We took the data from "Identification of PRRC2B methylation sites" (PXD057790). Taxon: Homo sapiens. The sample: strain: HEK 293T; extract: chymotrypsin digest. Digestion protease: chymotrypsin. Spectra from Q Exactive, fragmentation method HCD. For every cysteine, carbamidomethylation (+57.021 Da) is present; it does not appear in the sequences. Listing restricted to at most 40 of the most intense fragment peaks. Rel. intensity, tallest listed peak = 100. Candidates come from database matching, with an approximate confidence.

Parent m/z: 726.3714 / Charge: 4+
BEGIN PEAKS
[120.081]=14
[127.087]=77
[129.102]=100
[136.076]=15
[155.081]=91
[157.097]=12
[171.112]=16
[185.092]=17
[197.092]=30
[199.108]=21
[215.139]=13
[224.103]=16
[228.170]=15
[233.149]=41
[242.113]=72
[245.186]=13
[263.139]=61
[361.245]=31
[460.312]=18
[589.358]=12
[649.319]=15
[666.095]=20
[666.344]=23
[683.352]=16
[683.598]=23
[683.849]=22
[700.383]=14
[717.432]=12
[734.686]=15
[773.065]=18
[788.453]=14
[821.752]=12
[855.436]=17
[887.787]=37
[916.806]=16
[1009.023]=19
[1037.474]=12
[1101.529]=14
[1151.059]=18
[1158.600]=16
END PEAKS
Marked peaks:
233.149,y2 +TL
361.245,y3 +K
460.312,y4 +V
589.358,y5 +E
788.453,y7 +AQ
1009.023,y19²⁺
1158.600,y22²⁺ +GEL
821.752,y23³⁺ +F
855.436,y24³⁺ +T
887.787,y25³⁺ +P
666.095,y25⁴⁺
916.806,y26³⁺ +S
155.081,b2 +GP
242.113,b3 +S
215.139,y2-H2O
700.383,y6-NH3
224.103,b3-H2O
127.087,a2
157.097,int(PS-CO)
171.112,int(LG)
185.092,int(PS)
199.108,int(PT)
228.170,int(VK)
120.081,immonium F
136.076,immonium Y
666.344,y25⁴⁺ M+1
Candidates, best first:
1) GPSPTFGELGYGDHKPKSSTAAQEVKTL, probable
Mods: none; Precursor error: +1.9 ppm; Backbone bonds with an ion: 11 of 27; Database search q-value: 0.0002; Protein match: Protein RCC2 (RCC2, Q9P258); Position in protein: 454-481; Organism: Homo sapiens; Order not shown by the fragments: G1-P2, G7-L9, G10-A21, A22-Q23, T27-L28